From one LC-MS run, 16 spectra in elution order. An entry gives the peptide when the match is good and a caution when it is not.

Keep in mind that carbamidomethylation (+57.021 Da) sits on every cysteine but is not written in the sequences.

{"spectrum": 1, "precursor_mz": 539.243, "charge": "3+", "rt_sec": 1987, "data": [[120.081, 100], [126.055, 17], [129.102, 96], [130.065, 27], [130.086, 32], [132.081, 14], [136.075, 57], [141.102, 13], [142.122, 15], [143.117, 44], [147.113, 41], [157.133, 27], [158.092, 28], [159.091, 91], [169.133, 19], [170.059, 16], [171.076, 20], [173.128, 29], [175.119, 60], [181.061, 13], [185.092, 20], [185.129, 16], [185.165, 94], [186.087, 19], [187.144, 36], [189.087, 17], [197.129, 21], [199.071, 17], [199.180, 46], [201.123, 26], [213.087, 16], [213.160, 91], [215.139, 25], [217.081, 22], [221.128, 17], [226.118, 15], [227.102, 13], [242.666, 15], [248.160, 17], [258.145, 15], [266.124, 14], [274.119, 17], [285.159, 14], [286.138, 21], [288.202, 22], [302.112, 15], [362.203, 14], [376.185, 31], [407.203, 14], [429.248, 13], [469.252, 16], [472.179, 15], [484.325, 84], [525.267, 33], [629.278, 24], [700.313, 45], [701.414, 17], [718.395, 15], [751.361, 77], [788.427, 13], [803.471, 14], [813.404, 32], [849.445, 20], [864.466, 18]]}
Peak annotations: 147.113 = y1 | 469.252 = y4 | 629.278 = y5 | 700.313 = y6 | 813.404 = y7 | 407.203 = y7²⁺ | 217.081 = b2 | 129.102 = y1-H2O | 130.086 = y1-NH3 | 199.071 = b2-H2O | 189.087 = a2 | 159.091 = W immonium
Interpretation: ESDWDGIIACHQGK 90%
Species: Homo sapiens | Measured neutral mass: 1614.707 Da

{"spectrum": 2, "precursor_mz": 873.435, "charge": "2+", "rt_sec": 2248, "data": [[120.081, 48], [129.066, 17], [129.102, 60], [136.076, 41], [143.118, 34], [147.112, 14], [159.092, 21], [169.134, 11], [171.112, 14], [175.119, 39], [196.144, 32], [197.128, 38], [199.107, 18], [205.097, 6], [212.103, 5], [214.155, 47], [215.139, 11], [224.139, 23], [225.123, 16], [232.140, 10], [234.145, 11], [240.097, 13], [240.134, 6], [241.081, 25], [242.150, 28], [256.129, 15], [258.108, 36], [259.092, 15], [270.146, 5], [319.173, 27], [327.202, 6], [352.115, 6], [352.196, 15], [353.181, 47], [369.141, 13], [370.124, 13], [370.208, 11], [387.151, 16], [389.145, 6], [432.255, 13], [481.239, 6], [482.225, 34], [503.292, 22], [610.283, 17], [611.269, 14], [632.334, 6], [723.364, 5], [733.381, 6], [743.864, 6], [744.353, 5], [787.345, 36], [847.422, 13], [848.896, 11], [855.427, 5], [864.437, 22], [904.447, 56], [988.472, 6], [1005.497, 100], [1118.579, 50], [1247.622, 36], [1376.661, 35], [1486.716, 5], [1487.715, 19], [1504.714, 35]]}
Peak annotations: 175.119 = y1 | 232.140 = y2 | 319.173 = y3 | 432.255 = y4 | 503.292 = y5 | 632.334 = y6 | 733.381 = y7 | 847.422 = y8 | 904.447 = y9 | 1005.497 = y10 | 1118.579 = y11 | 1247.622 = y12 | 1376.661 = y13 | 1504.714 = y14 | 242.150 = b2 | 370.208 = b3 | 988.472 = y10-NH3 | 1486.716 = y14-H2O | 743.864 = y14-H2O²⁺ | 744.353 = y14-NH3²⁺ | 224.139 = b2-H2O | 225.123 = b2-NH3 | 352.196 = b3-H2O | 353.181 = b3-NH3 | 481.239 = b4-H2O | 482.225 = b4-NH3 | 610.283 = b5-H2O | 611.269 = b5-NH3 | 723.364 = b6-H2O | 214.155 = a2 | 864.437 = prec-H2O²⁺ | 197.128 = int. IT-H2O | 215.139 = int. IT | 240.097 = int. QE-H2O | 241.081 = int. EE-H2O | 258.108 = int. QE | 259.092 = int. EE | 369.141 = int. QEE-H2O | 387.151 = int. QEE
Interpretation: QIQEEITGNTEALSGR 99%
Species: Homo sapiens | Measured neutral mass: 1744.855 Da

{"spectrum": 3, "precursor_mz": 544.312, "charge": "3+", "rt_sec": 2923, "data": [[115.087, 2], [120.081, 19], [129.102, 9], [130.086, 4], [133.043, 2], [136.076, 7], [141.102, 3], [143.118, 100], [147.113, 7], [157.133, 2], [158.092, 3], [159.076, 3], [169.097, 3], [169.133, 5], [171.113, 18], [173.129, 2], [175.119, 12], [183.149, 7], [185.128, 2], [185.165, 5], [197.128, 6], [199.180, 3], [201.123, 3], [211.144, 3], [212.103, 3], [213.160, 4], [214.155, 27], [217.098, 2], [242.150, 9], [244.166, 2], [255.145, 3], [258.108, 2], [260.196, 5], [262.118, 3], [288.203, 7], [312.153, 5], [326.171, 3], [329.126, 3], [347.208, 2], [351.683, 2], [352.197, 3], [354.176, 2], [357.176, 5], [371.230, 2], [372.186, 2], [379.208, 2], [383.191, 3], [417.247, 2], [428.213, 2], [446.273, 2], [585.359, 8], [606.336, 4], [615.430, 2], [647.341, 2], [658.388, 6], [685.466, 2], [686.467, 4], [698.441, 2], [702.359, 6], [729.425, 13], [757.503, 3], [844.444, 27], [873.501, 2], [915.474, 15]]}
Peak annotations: 147.113 = y1 | 702.359 = y6 | 351.683 = y6²⁺ | 242.150 = b2 | 379.208 = b3 | 606.336 = b5 | 352.197 = b6²⁺ | 129.102 = y1-H2O | 130.086 = y1-NH3 | 214.155 = a2 | 133.043 = C(cam) immonium
Interpretation: LQHINPLLPACLNK 90%
Species: Homo sapiens | Measured neutral mass: 1629.914 Da

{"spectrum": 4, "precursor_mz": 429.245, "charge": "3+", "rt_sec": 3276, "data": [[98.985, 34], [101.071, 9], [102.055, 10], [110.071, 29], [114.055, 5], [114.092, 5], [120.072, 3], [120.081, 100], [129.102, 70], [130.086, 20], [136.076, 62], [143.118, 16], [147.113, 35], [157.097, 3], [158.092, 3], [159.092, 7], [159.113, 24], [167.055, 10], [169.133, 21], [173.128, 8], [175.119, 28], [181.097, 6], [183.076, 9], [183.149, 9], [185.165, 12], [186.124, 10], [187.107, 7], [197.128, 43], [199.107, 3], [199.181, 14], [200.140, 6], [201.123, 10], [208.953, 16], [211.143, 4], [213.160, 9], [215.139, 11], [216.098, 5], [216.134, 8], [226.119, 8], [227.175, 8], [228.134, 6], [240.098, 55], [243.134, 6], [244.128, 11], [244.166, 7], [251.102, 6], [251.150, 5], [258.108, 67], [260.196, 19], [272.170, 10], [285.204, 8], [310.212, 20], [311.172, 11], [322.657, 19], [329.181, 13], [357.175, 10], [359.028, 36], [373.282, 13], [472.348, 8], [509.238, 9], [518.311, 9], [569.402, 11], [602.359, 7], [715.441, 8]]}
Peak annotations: 147.113 = y1 | 260.196 = y2 | 373.282 = y3 | 472.348 = y4 | 569.402 = y5 | 285.204 = y5²⁺ | 129.102 = y1-H2O | 130.086 = y1-NH3 | 310.212 = int. PVI | 120.081 = F immonium | 136.076 = Y immonium
Interpretation: YKDYFPVILK 99%
Species: Homo sapiens | Measured neutral mass: 1284.713 Da

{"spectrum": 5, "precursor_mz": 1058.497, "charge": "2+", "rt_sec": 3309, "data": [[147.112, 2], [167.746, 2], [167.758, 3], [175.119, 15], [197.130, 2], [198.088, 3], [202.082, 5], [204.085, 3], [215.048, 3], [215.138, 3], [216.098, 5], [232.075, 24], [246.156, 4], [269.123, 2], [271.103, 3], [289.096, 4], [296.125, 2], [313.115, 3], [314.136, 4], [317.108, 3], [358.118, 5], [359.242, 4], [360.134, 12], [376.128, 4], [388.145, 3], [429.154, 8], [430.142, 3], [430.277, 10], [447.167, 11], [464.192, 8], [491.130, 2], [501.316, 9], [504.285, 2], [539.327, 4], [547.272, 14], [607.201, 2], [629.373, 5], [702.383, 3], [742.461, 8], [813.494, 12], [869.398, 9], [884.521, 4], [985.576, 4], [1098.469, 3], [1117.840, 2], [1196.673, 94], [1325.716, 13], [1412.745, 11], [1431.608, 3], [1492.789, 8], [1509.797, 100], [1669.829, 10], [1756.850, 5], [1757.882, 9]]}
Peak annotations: 175.119 = y1 | 246.156 = y2 | 359.242 = y3 | 430.277 = y4 | 501.316 = y5 | 629.373 = y6 | 742.461 = y7 | 813.494 = y8 | 884.521 = y9 | 985.576 = y10 | 1196.673 = y12 | 1325.716 = y13 | 1412.745 = y14 | 1509.797 = y15 | 1669.829 = y16 | 1756.850 = y17 | 232.075 = b2 | 360.134 = b3 | 447.167 = b4 | 607.201 = b5 | 1492.789 = y15-NH3 | 429.154 = b4-H2O | 430.142 = b4-NH3 | 198.088 = int. QS-H2O | 216.098 = int. QS | 289.096 = int. CQ | 296.125 = int. PSE-H2O | 314.136 = int. PSE | 358.118 = int. CQS-H2O | 376.128 = int. CQS
Interpretation: ACQSCPSEPNTAALQAALAR 99%
Species: Homo sapiens | Measured neutral mass: 2114.979 Da

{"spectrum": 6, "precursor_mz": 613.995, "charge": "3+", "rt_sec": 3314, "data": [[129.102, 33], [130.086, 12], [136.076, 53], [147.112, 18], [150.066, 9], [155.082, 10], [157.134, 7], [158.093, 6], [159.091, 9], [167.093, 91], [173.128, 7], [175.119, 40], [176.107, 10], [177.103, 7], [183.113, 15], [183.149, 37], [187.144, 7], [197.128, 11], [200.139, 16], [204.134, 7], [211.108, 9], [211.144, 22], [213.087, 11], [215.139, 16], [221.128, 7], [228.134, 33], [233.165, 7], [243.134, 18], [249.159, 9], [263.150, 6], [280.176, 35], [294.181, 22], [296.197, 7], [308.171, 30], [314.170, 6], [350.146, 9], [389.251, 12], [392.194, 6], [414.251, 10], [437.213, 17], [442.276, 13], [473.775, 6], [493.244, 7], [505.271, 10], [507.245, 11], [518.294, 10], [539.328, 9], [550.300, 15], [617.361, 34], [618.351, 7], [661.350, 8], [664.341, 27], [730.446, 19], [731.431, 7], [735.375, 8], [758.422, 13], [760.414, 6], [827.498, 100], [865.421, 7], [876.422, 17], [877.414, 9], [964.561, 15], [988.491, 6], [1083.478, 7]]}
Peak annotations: 175.119 = y1 | 550.300 = b5 | 664.341 = b6 | 865.421 = b8 | 158.093 = y1-NH3 | 211.144 = b2-NH3
Interpretation: KVANHNNSERSMALLR 75%
Measured neutral mass: 1838.963 Da

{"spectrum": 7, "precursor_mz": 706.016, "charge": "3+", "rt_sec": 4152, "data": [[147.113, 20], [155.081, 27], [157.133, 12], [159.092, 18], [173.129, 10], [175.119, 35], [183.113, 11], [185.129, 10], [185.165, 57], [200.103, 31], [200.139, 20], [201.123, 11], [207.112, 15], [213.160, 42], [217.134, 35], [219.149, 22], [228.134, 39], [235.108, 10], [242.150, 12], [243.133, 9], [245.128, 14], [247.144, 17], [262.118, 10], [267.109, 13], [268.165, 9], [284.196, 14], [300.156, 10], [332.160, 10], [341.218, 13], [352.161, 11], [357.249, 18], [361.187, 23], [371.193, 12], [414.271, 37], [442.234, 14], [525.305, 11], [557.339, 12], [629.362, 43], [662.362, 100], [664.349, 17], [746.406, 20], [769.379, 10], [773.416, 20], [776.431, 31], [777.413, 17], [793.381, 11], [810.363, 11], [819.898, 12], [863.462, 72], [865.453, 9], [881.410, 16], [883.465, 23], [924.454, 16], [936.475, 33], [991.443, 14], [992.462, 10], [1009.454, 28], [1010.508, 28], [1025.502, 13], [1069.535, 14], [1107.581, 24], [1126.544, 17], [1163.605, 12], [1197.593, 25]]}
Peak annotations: 147.113 = y1 | 357.249 = y3 | 414.271 = y4 | 629.362 = y6 | 776.431 = y7 | 863.462 = y8 | 1107.581 = y10 | 200.103 = b3 | 793.381 = b8 | 1009.454 = b10 | 525.305 = y5-NH3 | 991.443 = b10-H2O | 268.165 = int. GPL | 300.156 = int. ALD | 332.160 = int. PFS | 352.161 = int. DVH | 371.193 = int. AALD
Interpretation: GAALDVHESEPFSFSQGPLK 99%
Species: Homo sapiens | Measured neutral mass: 2115.026 Da
Probably co-isolated: VLATTFDPYLGGR (2+, m/z 705.38): 175.119 = y1 | 213.160 = b2 | 284.196 = b3 | 662.362 = y6 | 924.454 = y8 | 1025.502 = y9 | 1126.544 = y10 | 1197.593 = y11

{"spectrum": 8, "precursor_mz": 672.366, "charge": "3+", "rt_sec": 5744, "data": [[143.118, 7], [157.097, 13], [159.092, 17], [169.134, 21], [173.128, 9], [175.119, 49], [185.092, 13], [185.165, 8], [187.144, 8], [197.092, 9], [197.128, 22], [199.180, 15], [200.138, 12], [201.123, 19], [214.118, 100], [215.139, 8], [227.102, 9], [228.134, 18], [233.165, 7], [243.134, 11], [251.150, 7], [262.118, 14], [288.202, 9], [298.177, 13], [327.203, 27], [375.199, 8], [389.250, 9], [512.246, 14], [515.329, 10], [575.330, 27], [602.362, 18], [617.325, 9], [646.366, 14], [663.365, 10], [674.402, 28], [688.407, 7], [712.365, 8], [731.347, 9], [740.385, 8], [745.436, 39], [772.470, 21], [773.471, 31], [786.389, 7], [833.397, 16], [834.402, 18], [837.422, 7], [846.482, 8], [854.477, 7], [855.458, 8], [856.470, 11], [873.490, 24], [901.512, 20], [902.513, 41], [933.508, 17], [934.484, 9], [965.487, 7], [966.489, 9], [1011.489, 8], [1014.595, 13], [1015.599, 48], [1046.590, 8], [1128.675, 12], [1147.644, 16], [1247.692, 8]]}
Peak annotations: 175.119 = y1 | 288.202 = y2 | 389.250 = y3 | 575.330 = y4 | 688.407 = y5 | 745.436 = y6 | 873.490 = y7 | 185.092 = b2 | 856.470 = y7-NH3 | 837.422 = b8-H2O | 1011.489 = b10-H2O | 712.365 = b14-NH3²⁺ | 157.097 = a2 | 159.092 = W immonium
Interpretation: SPVFSHLSSSLQGLWTIR 99%
Species: Homo sapiens | Measured neutral mass: 2014.076 Da
Probably co-isolated: VNILEVASGAVLR (2+, m/z 670.90): 214.118 = b2 | 327.203 = b3 | 515.329 = y5 | 602.362 = y6 | 772.470 = y8 | 901.512 = y9 | 1014.595 = y10

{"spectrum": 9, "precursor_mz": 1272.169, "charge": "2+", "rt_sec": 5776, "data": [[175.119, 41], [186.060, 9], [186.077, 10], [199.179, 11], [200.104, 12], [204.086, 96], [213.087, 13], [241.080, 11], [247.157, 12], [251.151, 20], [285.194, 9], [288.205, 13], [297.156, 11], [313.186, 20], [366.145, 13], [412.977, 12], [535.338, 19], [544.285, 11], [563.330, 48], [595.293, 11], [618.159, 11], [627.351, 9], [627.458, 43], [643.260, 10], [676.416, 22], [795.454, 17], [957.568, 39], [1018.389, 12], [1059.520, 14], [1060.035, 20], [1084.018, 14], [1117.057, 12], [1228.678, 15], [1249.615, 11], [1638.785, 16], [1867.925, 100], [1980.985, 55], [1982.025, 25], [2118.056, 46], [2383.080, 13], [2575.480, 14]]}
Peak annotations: 175.119 = y1 | 288.205 = y2 | 627.458 = y5 | 957.568 = y8 | 1228.678 = y11 | 1638.785 = y14 | 1867.925 = y17 | 1980.985 = y18 | 2118.056 = y19 | 1059.520 = y19²⁺ | 200.104 = b3 | 313.186 = b4 | 563.330 = b6 | 676.416 = b7 | 285.194 = a4 | 535.338 = a6 | 251.151 = int. IH
Interpretation: AAGIIHLGATSCYVGDNTDLIILR 90%
Species: Homo sapiens | Measured neutral mass: 2542.323 Da

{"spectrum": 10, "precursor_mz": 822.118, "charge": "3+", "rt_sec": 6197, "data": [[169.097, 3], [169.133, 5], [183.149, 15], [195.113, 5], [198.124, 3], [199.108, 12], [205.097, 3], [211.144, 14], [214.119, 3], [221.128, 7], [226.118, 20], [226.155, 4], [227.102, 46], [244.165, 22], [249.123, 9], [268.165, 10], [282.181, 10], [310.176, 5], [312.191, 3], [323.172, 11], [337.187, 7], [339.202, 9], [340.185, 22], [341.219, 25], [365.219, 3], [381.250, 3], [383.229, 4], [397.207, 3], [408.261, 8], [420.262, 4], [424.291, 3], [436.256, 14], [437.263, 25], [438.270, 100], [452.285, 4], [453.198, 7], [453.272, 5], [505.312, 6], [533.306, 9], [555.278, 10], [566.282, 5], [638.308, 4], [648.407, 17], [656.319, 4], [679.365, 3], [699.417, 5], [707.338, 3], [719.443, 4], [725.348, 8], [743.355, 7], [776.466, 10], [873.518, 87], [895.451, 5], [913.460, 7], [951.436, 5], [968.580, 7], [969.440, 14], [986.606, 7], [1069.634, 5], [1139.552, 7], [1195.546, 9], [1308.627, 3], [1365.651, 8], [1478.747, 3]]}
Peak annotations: 244.165 = y2 | 341.219 = y3 | 438.270 = y4 | 648.407 = y6 | 719.443 = y7 | 776.466 = y8 | 873.518 = y9 | 437.263 = y9²⁺ | 986.606 = y10 | 268.165 = b3 | 381.250 = b4 | 452.285 = b5 | 913.460 = b10 | 1139.552 = b12 | 1365.651 = b14 | 1478.747 = b15 | 226.155 = y2-H2O | 420.262 = y4-H2O | 895.451 = b10-H2O | 424.291 = a5 | 169.097 = int. AP | 183.149 = int. IP-CO | 195.113 = int. PP | 199.108 = int. PE-CO | 211.144 = int. IP | 226.118 = int. PGA | 227.102 = int. PE | 282.181 = int. PLA | 323.172 = int. PGAP | 339.202 = int. LPGA | 340.185 = int. PEL | 383.229 = int. PLAT | 436.256 = int. PGAPL | 453.198 = int. PEPE | 453.272 = int. PELL | 533.306 = int. PGAPLP | 555.278 = int. PLATGD | 566.282 = int. PEPEL | 679.365 = int. PEPELL
Interpretation: GIPLATGDTSPEPELLPGAPLPPPK 99%
Species: Homo sapiens | Measured neutral mass: 2463.332 Da

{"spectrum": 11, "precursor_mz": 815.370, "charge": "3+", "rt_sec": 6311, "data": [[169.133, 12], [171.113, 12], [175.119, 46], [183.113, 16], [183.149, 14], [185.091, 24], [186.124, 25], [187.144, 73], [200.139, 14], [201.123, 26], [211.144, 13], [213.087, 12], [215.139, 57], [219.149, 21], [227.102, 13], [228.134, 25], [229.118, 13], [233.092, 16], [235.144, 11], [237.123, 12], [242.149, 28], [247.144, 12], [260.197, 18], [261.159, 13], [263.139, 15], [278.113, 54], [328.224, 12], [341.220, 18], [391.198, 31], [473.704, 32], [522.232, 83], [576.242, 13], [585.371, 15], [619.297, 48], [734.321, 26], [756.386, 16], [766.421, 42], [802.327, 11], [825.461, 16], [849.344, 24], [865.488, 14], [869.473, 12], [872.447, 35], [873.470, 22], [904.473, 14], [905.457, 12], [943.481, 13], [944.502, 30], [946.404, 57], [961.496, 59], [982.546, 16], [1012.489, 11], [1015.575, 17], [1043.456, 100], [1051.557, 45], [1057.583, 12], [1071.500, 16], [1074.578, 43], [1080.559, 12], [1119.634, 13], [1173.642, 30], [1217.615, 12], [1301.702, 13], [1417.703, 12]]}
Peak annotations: 175.119 = y1 | 619.297 = y5 | 734.321 = y6 | 849.344 = y7 | 946.404 = y8 | 473.704 = y8²⁺ | 1043.456 = y9 | 522.232 = y9²⁺ | 278.113 = b2 | 391.198 = b3
Interpretation: YNLSPSIFFCATPPDDGNLCR 90%
Species: Homo sapiens | Measured neutral mass: 2443.088 Da

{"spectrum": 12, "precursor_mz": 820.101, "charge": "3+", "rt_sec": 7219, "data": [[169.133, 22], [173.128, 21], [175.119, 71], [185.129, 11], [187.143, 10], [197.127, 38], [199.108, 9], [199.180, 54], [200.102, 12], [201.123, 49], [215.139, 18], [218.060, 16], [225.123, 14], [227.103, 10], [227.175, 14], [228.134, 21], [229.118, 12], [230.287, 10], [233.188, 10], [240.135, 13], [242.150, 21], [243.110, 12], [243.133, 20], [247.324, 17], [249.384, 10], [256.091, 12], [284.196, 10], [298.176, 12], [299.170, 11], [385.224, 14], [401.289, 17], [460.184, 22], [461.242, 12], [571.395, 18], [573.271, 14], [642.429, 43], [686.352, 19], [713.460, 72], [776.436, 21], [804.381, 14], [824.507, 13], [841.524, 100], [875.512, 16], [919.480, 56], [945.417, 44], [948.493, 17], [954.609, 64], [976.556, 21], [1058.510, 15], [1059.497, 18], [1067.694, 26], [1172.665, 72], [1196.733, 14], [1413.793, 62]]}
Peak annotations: 175.119 = y1 | 776.436 = y6 | 875.512 = y7 | 976.556 = y8 | 1172.665 = y10 | 199.108 = b2 | 945.417 = b8 | 1058.510 = b9
Interpretation: TPPYEDLEIVEPVTVNVFLQR 90%
Species: Homo sapiens | Measured neutral mass: 2457.281 Da

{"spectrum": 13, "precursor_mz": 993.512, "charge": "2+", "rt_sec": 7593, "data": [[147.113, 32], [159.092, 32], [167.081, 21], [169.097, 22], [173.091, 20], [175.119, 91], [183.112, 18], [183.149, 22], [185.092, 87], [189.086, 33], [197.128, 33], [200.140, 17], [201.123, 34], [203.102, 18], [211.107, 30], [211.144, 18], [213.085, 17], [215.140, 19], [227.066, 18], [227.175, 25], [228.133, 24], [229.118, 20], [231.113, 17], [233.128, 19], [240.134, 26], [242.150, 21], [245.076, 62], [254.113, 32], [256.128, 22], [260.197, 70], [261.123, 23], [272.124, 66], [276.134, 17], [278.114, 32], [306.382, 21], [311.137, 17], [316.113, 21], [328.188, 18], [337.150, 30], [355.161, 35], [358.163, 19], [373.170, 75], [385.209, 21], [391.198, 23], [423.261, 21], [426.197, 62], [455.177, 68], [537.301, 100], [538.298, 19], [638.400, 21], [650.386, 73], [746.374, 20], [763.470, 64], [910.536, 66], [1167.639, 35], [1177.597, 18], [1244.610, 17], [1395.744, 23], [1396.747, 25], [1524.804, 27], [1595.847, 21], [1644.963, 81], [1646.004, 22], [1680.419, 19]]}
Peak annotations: 147.113 = y1 | 260.197 = y2 | 423.261 = y3 | 537.301 = y4 | 650.386 = y5 | 763.470 = y6 | 910.536 = y7 | 1167.639 = y9 | 1395.744 = y11 | 1524.804 = y12 | 1595.847 = y13 | 189.086 = b2 | 272.124 = b3-H2O | 373.170 = b4-H2O | 316.113 = int. AED | 358.163 = int. EDI | 391.198 = int. LNY | 1396.747 = y11 isotope
Interpretation: STTTAEDIEQFLLNYLK 99%
Species: Homo sapiens | Measured neutral mass: 1985.009 Da

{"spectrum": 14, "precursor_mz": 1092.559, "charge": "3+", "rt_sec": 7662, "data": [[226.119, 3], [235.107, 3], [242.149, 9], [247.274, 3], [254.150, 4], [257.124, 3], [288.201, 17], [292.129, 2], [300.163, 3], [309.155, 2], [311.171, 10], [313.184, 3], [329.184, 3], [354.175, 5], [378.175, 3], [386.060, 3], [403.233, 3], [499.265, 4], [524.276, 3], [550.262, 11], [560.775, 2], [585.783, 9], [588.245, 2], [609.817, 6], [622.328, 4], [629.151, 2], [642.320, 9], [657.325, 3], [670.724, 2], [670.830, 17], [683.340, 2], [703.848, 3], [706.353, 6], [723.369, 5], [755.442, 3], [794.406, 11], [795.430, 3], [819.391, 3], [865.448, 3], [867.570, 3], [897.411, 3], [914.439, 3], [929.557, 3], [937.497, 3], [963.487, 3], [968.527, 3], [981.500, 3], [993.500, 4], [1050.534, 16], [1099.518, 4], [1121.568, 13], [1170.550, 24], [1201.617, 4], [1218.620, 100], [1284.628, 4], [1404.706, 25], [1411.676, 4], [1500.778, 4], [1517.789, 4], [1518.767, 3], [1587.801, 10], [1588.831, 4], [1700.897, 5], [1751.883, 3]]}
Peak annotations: 622.328 = y6 | 723.369 = y7 | 794.406 = y8 | 865.448 = y9 | 993.500 = y11 | 1050.534 = y12 | 1121.568 = y13 | 1218.620 = y14 | 609.817 = y14²⁺ | 1404.706 = y15 | 1517.789 = y16 | 1751.883 = y18 | 242.149 = b3 | 499.265 = b5 | 914.439 = b10 | 1099.518 = b13 | 1170.550 = b14 | 1411.676 = b17 | 378.175 = y3-NH3 | 706.353 = y7-NH3 | 1201.617 = y14-NH3 | 1500.778 = y16-NH3 | 226.119 = int. PAG | 235.107 = int. SF | 257.124 = int. AGGA | 313.184 = int. GAAL | 354.175 = int. PAGGA
Interpretation: LGAWAGEGTAGGAALGALSFLWPAGGAAATGGLGYR 90%
Species: Homo sapiens | Measured neutral mass: 3274.655 Da

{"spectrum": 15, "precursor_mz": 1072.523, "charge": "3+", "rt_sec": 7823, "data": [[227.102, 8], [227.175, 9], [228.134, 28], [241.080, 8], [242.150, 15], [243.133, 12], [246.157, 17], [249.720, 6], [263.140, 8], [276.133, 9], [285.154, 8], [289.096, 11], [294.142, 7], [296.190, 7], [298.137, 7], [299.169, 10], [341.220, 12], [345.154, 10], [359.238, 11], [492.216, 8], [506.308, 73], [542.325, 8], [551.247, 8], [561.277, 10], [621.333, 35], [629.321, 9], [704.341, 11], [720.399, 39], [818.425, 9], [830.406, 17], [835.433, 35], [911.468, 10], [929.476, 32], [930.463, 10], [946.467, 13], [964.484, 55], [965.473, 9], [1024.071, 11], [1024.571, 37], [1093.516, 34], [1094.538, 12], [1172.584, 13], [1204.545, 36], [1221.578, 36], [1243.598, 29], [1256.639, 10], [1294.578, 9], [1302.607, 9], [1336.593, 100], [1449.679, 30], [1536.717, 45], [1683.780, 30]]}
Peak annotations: 246.157 = y2 | 359.238 = y3 | 506.308 = y4 | 621.333 = y5 | 720.399 = y6 | 835.433 = y7 | 964.484 = y8 | 1093.516 = y9 | 1221.578 = y10 | 1336.593 = y11 | 1449.679 = y12 | 1536.717 = y13 | 1683.780 = y14 | 542.325 = b5 | 830.406 = b7 | 929.476 = b8 | 946.467 = y8-H2O | 1204.545 = y10-NH3 | 911.468 = b8-H2O | 228.134 = int. QV | 242.150 = int. LQ | 276.133 = int. AGF | 289.096 = int. CQ | 341.220 = int. QVL
Interpretation: LVESLCQVLQSAGFFSIDQEEDVDFLAR 99%
Species: Homo sapiens | Measured neutral mass: 3214.547 Da

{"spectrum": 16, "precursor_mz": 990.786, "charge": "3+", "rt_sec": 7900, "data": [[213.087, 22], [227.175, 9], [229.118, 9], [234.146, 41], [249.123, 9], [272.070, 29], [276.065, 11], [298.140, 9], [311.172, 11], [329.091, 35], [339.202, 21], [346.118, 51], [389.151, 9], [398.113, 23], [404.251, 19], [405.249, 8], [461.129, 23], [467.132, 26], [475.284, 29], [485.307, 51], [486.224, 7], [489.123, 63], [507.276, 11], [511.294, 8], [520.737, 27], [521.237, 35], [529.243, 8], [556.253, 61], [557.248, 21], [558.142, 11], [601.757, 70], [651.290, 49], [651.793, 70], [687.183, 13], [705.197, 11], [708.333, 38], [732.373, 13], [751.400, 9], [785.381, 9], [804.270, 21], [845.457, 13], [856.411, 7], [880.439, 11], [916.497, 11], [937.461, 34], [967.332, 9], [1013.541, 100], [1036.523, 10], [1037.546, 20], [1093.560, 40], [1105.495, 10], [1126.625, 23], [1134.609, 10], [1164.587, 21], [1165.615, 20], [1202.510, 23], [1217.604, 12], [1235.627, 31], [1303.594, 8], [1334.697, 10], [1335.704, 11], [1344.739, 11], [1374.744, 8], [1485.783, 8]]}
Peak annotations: 485.307 = y4 | 732.373 = y6 | 845.457 = y7 | 916.497 = y8 | 1013.541 = y9 | 507.276 = y9²⁺ | 1126.625 = y10 | 1374.744 = y12 | 272.070 = b2 | 329.091 = b3 | 489.123 = b4 | 705.197 = b6 | 804.270 = b7 | 967.332 = b8 | 1485.783 = y13-NH3 | 937.461 = y16-NH3²⁺ | 558.142 = b5-H2O | 687.183 = b6-H2O | 461.129 = a4 | 339.202 = int. PLQ | 389.151 = int. LDC | 529.243 = int. PALSC
Interpretation: [Gln->pyro-Glu]-QCGCSEVYLDCLQTFLPALSCPLQK 99%
Species: Homo sapiens | Measured neutral mass: 2969.336 Da

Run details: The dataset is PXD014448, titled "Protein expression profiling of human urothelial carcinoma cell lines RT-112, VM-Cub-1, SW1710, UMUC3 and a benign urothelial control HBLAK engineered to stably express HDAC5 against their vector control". Species of origin: Homo sapiens. The sample: strain: UM-UC-3; material: cultured cells; genotype: empty vector control; health: urothelial carcinoma; medium: DMEM GlutaMAX with 10% fetal calf serum. Peptides were generated by digestion with trypsin. Spectra were recorded on Q Exactive using HCD fragmentation.